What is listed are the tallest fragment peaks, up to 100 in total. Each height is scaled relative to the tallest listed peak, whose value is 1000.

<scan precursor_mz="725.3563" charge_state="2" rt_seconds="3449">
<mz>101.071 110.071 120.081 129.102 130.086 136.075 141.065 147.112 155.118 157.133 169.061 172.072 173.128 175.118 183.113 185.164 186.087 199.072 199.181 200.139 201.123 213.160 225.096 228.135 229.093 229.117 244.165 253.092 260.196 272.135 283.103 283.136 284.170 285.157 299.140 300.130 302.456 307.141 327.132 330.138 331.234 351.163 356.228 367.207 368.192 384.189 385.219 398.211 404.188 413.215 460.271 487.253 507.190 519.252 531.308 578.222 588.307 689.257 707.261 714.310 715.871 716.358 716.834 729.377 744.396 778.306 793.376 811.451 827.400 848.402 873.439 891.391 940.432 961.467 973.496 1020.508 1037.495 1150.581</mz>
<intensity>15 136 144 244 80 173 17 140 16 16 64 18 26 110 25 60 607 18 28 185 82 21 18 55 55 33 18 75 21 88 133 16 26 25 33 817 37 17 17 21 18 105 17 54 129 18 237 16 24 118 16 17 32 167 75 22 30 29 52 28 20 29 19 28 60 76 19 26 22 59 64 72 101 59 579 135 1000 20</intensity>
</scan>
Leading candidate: ANNIPFM(+15.99)DAEALK (0.99)
Modifications: oxidation on M7
Formula: C63H100N16O21S
Calculated mass: 1448.6970 Da
Matched intensity: 70%
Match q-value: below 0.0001
Protein: Large ribosomal subunit protein uL1 (100115429, A0A7M7GFF0)
Organism: Nasonia vitripennis
Observed mass: 1448.698 Da
Order not fixed by the main ion series: A1-N2, M7-D8
Ions assigned:
mz,ion
147.112,y1+
260.196,y2+
331.234,y3+
460.271,y4+
531.308,y5+
793.376,y7+
940.432,y8+
1037.495,y9+
519.252,y9++
1150.581,y10+
186.087,b2+
300.130,b3+
413.215,b4+
129.102,y1-H2O+
130.086,y1-NH3+
729.377,y7-CH4SO+
973.496,y9-CH4SO+
487.253,y9-CH4SO++
169.061,b2-NH3+
283.103,b3-NH3+
272.135,a3+
385.219,a4+
716.358,parent-H2O++
716.834,parent-NH3++
200.139,internal NI-CO
228.135,internal NI
229.093,internal NN
507.190,internal PFM(+15.99)D
578.222,internal PFM(+15.99)DA
120.081,imm F

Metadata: Biological source: Nasonia vitripennis. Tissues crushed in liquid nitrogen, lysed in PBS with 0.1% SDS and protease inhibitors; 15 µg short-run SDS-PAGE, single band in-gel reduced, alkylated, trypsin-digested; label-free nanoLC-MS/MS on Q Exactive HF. The digestion used trypsin. Instrument used: Q Exactive HF.